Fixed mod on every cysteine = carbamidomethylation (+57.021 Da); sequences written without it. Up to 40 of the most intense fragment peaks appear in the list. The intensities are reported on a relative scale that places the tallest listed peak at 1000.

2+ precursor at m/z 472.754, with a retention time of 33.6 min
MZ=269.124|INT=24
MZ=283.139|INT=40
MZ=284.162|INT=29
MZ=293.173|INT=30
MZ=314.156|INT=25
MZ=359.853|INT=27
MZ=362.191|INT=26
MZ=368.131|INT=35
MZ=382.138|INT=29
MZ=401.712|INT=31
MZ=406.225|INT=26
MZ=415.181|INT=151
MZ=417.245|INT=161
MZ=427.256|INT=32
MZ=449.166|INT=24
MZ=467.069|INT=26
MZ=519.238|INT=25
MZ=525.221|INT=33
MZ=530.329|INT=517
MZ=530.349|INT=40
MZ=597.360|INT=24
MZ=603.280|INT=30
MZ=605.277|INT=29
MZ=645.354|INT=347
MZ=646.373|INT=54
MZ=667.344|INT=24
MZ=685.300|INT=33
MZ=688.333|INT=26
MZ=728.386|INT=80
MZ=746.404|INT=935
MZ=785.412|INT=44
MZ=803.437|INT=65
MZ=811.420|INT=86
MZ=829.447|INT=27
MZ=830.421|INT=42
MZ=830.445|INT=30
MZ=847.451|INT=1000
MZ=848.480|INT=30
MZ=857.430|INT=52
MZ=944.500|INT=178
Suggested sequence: PTTDLLER (near certain, 99%)
PTMs: none; Chemical formula: C40H69N11O15; Bond coverage: 5 of 7; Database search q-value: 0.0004; Source protein: L-methionine gamma-lyase (CCNA_03271, A0A0H3CCV9); Residues: 63-70; Observed mass: 943.493 Da; Peptide ends: one end was not made by the enzyme
Assigned peaks: y7 (847.45) | y6 (746.40) | y4 (530.33) | y5 (645.35) | precursor (944.50) | y3 (417.25) | b4 (415.18) | y6-H2O (728.39) | y7-NH3 (830.42) | y7-H2O (829.45)

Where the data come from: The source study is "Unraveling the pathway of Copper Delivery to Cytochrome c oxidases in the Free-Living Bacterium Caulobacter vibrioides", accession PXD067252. Species of origin: Caulobacter vibrioides NA1000. The sample: strain: NA1000; material: whole cells. Proteolysis: trypsin. Measurements were performed with timsTOF Pro as the instrument.